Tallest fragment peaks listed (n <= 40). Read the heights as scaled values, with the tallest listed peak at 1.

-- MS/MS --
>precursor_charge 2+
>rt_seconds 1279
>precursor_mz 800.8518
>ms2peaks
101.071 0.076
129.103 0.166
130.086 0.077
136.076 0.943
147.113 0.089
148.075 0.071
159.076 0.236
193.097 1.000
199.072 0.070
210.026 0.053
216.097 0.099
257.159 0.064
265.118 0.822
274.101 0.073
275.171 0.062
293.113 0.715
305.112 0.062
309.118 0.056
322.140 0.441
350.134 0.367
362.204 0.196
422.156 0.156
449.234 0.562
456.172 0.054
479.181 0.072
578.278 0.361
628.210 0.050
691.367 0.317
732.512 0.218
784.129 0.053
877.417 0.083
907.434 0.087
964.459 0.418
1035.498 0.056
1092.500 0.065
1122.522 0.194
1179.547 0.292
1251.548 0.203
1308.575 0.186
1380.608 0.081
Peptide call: none found

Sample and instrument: Origin (species): Mus musculus. Sample conditions: material: cardiomyocytes; treatment: biotinylated CHAPIR piRNA pull-down; time: 48 h after transfection; extract: streptavidin bead pull-down, whole gel lane. The peptides result from digestion with trypsin. The instrument used was Q Exactive.